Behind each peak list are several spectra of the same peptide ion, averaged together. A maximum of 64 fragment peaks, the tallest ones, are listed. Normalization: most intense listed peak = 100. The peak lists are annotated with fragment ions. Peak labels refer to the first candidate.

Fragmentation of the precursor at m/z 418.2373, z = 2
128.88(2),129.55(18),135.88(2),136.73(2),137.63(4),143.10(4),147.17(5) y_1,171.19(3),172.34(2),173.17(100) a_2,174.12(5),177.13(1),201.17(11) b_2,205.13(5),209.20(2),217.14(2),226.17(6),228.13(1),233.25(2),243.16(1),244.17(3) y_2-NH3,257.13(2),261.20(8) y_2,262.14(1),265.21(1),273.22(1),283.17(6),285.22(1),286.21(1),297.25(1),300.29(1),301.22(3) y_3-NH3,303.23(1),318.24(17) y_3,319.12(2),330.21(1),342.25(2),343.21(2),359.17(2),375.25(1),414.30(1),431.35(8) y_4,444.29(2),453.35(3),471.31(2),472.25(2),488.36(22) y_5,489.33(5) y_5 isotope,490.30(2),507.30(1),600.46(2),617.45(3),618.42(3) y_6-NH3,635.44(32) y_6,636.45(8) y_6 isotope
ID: SLFGLGNK
Match confidence: high
Alternative assignments: nothing close
PTMs: none | Formula: C38H62N10O11 | Calculated mass: 834.4600 Da | Backbone bonds with an ion: 6 of 7 | Residues the ladder does not order: S1-L2

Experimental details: The material is from Zea mays. Acquired with HCD fragmentation. Low-resolution MS/MS; allow 0.5 m/z on fragment masses.